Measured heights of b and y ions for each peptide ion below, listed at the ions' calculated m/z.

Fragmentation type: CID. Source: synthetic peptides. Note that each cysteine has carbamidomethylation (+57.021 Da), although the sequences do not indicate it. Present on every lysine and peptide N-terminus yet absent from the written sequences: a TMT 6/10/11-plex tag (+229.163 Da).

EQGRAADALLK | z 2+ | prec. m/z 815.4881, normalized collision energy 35
376.276 = 21 <y1> | 479.251 = 3 <b7 2+> | 489.360 = 7 <y2> | 602.444 = 3 <y3> | 627.854 = 10 <b10 2+> | 636.385 = 34 <y10 2+> | 673.481 = 100 <y4> | 700.394 = 7 <b4> | 771.431 = 3 <b5> | 788.508 = 10 <y5> |
930.582 = 7 <y7> | 957.495 = 86 <b7> | 1028.532 = 3 <b8> | 1141.616 = 3 <b9> | 1254.700 = 14 <b10>

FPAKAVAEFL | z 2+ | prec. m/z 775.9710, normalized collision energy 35
279.170 = 1 <y2> | 377.239 = 20 <b1> | 474.291 = 2 <b2> | 487.315 = 15 <b5 2+> | 536.850 = 28 <b6 2+> | 539.329 = 1 <y8 2+> | 545.328 = 3 <b3> | 572.368 = 17 <b7 2+> | 578.318 = 1 <y5> | 587.855 = 5 <y9 2+> |
636.889 = 59 <b8 2+> | 710.424 = 100 <b9 2+> | 902.586 = 2 <b4> | 973.624 = 2 <b5> | 1006.613 = 2 <y7> | 1072.692 = 3 <b6> | 1077.651 = 1 <y8> | 1143.729 = 3 <b7> | 1174.703 = 33 <y9> | 1272.772 = 2 <b8>

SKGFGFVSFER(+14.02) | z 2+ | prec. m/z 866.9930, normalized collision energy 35
317.202 = 4 <b1> | 318.177 = 3 <y2> | 465.246 = 2 <y3> | 468.289 = 5 <b5 2+> | 501.756 = 1 <y8 2+> | 530.267 = 2 <y9 2+> | 541.824 = 32 <b6 2+> | 552.278 = 10 <y4> | 591.358 = 35 <b7 2+> | 634.874 = 43 <b8 2+> |
651.346 = 7 <y5> | 674.460 = 20 <b2> | 708.408 = 36 <b9 2+> | 731.482 = 12 <b3> | 772.929 = 100 <b10 2+> | 798.414 = 4 <y6> | 855.436 = 10 <y7> | 878.550 = 8 <b4> | 935.571 = 8 <b5> | 1002.504 = 8 <y8> |
1059.526 = 30 <y9> | 1082.640 = 15 <b6> | 1181.708 = 20 <b7> | 1268.740 = 9 <b8> | 1415.809 = 8 <b9> | 1416.784 = 13 <y10> | 1544.851 = 40 <b10>

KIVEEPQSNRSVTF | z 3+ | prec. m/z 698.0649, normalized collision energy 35
267.134 = 8 <y2> | 294.218 = 19 <b1 2+> | 350.760 = 33 <b2 2+> | 400.294 = 46 <b3 2+> | 464.815 = 84 <b4 2+> | 518.265 = 14 <y9 2+> | 529.337 = 100 <b5 2+> | 577.863 = 20 <b6 2+> | 582.786 = 3 <y10 2+> | 587.428 = 10 <b1> |
609.336 = 27 <y5> | 641.892 = 36 <b7 2+> | 685.408 = 7 <b8 2+> | 700.512 = 2 <b2> | 723.378 = 7 <y6> | 742.430 = 9 <b9 2+> | 799.581 = 11 <b3> | 810.410 = 19 <y7> | 820.480 = 4 <b10 2+> | 863.996 = 9 <b11 2+> |
913.530 = 33 <b12 2+> | 928.623 = 14 <b4> | 938.469 = 8 <y8> | 964.054 = 12 <b13 2+> | 1035.522 = 85 <y9> | 1057.666 = 23 <b5> | 1164.564 = 16 <y10> | 1293.607 = 13 <y11> | 1392.675 = 8 <y12> | 1505.759 = 3 <y13>

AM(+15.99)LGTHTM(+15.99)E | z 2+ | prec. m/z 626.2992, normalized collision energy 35
295.096 = 18 <y2> | 301.207 = 2 <b1> | 396.144 = 21 <y3> | 428.731 = 28 <b6 2+> | 448.243 = 9 <b2> | 479.255 = 63 <b7 2+> | 533.202 = 16 <y4> | 552.773 = 100 <b8 2+> | 561.327 = 9 <b3> | 691.272 = 7 <y6> |
719.396 = 19 <b5> | 804.356 = 5 <y7> | 856.455 = 44 <b6> | 957.503 = 23 <b7>